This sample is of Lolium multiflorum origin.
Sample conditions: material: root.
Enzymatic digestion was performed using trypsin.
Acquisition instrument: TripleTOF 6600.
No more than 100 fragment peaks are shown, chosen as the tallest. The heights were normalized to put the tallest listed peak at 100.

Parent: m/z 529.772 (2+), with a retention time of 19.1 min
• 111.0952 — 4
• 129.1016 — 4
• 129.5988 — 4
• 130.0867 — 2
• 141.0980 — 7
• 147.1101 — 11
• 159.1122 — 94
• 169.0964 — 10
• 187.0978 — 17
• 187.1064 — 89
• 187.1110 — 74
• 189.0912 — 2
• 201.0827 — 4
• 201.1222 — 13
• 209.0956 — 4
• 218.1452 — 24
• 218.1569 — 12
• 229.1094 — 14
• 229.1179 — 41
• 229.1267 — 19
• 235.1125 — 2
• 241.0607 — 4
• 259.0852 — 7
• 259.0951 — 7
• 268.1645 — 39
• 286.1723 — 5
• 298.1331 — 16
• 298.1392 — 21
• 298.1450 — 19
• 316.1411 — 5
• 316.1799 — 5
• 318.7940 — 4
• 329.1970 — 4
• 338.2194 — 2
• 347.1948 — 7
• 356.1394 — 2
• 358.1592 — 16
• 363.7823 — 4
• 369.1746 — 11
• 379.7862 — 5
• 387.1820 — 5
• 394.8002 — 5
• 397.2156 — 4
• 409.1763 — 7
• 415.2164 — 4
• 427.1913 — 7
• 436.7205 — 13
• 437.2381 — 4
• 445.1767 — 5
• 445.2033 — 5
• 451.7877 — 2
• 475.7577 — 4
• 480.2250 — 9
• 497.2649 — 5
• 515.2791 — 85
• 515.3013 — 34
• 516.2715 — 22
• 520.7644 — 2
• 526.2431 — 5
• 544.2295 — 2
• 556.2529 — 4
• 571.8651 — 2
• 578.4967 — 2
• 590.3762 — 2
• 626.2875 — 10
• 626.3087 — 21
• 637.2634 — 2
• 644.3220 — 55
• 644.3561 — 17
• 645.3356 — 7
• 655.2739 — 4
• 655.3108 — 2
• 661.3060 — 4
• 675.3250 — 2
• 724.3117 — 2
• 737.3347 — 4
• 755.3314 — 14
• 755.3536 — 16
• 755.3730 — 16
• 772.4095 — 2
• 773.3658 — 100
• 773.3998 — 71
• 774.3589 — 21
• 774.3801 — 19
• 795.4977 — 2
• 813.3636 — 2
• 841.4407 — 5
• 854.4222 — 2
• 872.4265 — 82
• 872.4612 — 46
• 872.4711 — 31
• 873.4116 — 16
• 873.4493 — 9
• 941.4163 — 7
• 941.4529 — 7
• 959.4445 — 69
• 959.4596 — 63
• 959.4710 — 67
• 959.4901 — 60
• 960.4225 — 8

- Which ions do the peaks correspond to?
  773.3658 [y7+] | 159.1122 [a2+] | 187.1064 [b2+] | 515.2791 [y5+] | 872.4265 [y8+] | 959.4710 [y9+] | 644.3220 [y6+] | 229.1179 [internal VE] | 268.1645 [b3-H2O+] | 218.1452 [y2+] | 298.1392 [internal EPA] | 626.3087 [y6-H2O+] | 774.3589 [y7+ iso1] | 774.3801 [y7+ iso1] | 358.1592 [internal VEE] | 755.3536 [y7-H2O+] | 201.1222 [y2-NH3+] | 436.7205 [y8++] | 147.1101 [y1+] | 369.1746 [internal PAEA] | 169.0964 [b2-H2O+] | 480.2250 [y9++] | 259.0951 [internal EE] | 347.1948 [y3+] | 645.3356 [y6+ iso1] | 941.4529 [y9-H2O+] | 286.1723 [b3+] | 387.1820 [y7++] | 497.2649 [y5-H2O+] | 526.2431 [b5-H2O+] | 129.1016 [y1-H2O+] | 201.0827 [internal AE] | 397.2156 [b4-H2O+] | 415.2164 [b4+] | 130.0867 [y1-NH3+] | 356.1394 [internal EEP] | 520.7644 [precursor-H2O++] | 854.4222 [y8-H2O+]

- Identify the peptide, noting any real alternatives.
    VSVEEPAEAK - 99%

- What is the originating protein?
  Ubiquitin-like protease family profile domain-containing protein (QYE76_018875, A0AAD8PIG7), residues 671 to 680 (not unique: other genes encoding it, 1).

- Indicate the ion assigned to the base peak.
  m/z 773.3658 is identified as y7+, representing the last 7 residues (EEPAEAK), charge 1+.